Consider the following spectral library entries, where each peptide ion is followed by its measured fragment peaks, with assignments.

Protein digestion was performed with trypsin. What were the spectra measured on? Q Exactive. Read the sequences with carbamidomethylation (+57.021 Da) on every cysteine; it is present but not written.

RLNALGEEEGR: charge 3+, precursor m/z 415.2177
BEGIN PEAKS
	86.10(100) = Imm-L/I
	101.07(12)
	102.06(16) = Imm-E
	105.07(3)
	110.07(23)
	112.09(5) = Imm-R-17
	115.09(2)
	116.07(1)
	120.08(6)
	127.09(5) = b2-17(2+)
	129.07(6)
	129.10(19)
	130.05(3)
	130.09(5)
	136.08(2)
	141.07(4)
	147.11(8)
	157.13(3)
	158.09(5) = y1-17
	159.08(7) = internal-GE-28
	170.04(2)
	173.13(11)
	175.12(9) = y1
	185.17(14)
	187.07(10) = internal-GE
	187.14(5)
	201.12(4)
	203.10(2)
	205.14(1)
	205.15(6)
	209.14(4)
	213.09(3)
	213.16(3)
	215.11(2) = y2-17
	227.10(2)
	231.10(6)
	232.14(17) = y2
	237.13(3)
	241.08(4)
	244.09(3)
	283.18(3)
	326.15(2)
	343.17(2) = y3-18
	344.98(3)
	361.18(9) = y3
	384.24(13) = b3
	427.28(29) = a4
	455.27(42) = b4
	472.22(3) = y4-18
	472.29(4)
	490.23(14) = y4
	540.36(6) = a5
	559.32(4)
	568.36(6) = b5
	614.32(2)
	614.39(6)
	618.31(4)
	619.27(3) = y5
	625.38(6) = b6
	658.28(2) = y6-18
	676.29(26) = y6
	676.35(2)
	685.42(3)
	717.38(3)
END PEAKS
Confidence in the match: 0.99

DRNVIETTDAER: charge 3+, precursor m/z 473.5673
BEGIN PEAKS
	100.76(4)
	100.76(5)
	101.07(13)
	102.06(46) = Imm-E
	110.07(19)
	112.09(5) = Imm-R-17
	113.75(9)
	115.09(6)
	119.08(5)
	127.09(5)
	129.10(26)
	129.42(6)
	130.05(5)
	130.79(4)
	131.08(5)
	136.08(85)
	141.07(4)
	141.10(4)
	147.11(15)
	166.09(6)
	167.08(4)
	172.30(5)
	175.11(4)
	175.12(63) = y1
	185.09(7)
	186.12(8) = internal-NV-28
	187.07(5) = internal-DA
	187.72(4)
	192.10(20)
	201.12(6)
	202.21(5)
	204.88(55)
	213.09(4)
	214.12(6) = internal-NV
	228.14(4)
	229.12(7)
	230.11(5)
	235.14(7)
	237.12(18)
	244.17(6)
	248.16(4)
	270.11(5)
	304.16(7) = y2
	304.34(14)
	375.20(40) = y3
	375.23(9)
	386.18(42) = b3
	391.25(4)
	457.25(36) = a4
	483.01(4)
	485.25(100) = b4
	490.23(56) = y4
	570.34(14) = a5
	575.35(23)
	591.27(36) = y5
	598.33(30) = b5
	632.32(8)
	677.93(5)
	692.32(19) = y6
	727.37(27) = b6
	785.34(8)
	803.35(18) = y7-18
	821.36(30) = y7
	844.88(4)
END PEAKS
Confidence in the match: 0.99

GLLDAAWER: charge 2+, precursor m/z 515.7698
BEGIN PEAKS
	72.08(7)
	84.05(3) = Imm-E-18
	84.08(5)
	86.10(100) = Imm-L/I
	101.07(2)
	102.06(3) = Imm-E
	110.07(4)
	120.08(10)
	129.10(7)
	130.09(2)
	136.08(37)
	143.12(40) = a2
	147.04(2)
	147.11(4)
	157.13(1)
	158.09(1) = y1-17
	159.09(4) = Imm-W
	171.11(17) = b2
	173.13(1)
	175.12(13) = y1
	181.10(8)
	183.11(2)
	199.18(3)
	201.12(4) = internal-LD-28
	229.12(8) = internal-LD
	243.13(1)
	244.17(5)
	249.16(5)
	284.20(1) = b3
	292.13(1)
	294.18(4)
	300.16(3) = internal-LDA
	348.19(2)
	490.24(5) = y3
	561.28(10) = y4
	616.38(1)
	632.32(24) = y5
	740.40(4)
	747.34(25) = y6
	851.43(3)
	860.43(11) = y7
END PEAKS
Confidence in the match: 0.99